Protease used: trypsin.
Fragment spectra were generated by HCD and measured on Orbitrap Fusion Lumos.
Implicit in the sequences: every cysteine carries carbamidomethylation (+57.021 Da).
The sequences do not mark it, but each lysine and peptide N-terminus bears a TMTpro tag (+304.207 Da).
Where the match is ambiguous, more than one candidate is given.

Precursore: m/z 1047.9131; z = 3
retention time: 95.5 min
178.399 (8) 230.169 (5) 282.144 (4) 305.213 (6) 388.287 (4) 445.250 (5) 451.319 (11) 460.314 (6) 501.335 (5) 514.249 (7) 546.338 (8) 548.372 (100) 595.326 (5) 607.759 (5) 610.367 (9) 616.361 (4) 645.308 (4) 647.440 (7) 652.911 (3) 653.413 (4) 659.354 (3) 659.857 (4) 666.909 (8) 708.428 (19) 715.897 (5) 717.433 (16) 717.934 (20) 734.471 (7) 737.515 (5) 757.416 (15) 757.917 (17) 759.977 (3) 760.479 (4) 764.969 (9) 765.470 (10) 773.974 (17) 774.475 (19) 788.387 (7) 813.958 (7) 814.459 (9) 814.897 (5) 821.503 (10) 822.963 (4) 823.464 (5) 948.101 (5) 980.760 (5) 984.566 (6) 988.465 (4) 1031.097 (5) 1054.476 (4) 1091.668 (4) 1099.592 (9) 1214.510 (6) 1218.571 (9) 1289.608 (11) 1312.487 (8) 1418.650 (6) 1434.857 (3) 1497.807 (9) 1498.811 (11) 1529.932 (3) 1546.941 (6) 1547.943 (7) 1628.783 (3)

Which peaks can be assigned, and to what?
y2	548.372
b9-H3PO4++ M+1	774.475
b8-H2O++ M+1	757.917
b9-H3PO4++	773.974
b8-H2O++	757.416
y1	451.319
y11 M+1	1498.811
y5	821.503
b6-H3PO4++	610.367
b9-H2O++ M+1	814.459
y11	1497.807
y7	1099.592
b5-H3PO4++	546.338
b7-H3PO4++	666.909
b9-H2O++	813.958
internal-PTTVD	514.249
y3	647.440
b9-H3PO4 M+1	1547.943
y4	734.471
b9-H3PO4	1546.941
y6	984.566
cleaved tag	305.213
b3-H3PO4++	460.314
b7++	715.897
b5++	595.326
b1	737.515
b9++ M+1	823.464
b6++ M+1	659.857
b5-H3PO4	1091.668
b9++	822.963
b6++	659.354

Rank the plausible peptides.
KLS[Phospho]GDQITLPTTVDYSSVPK, 99%

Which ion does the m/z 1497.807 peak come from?
The ion y11 gives the peak at m/z 1497.807; it corresponds to the last 11 residues (PTTVDYSSVPK), charge 1+.

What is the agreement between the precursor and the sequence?
Error in ppm: -0.5 (calculated m/z 1047.9137).

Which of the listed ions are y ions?
y1, y2, y3, y4, y5, y6, y7 and y11.

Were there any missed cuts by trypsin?
Number missed: 1, directly after K1.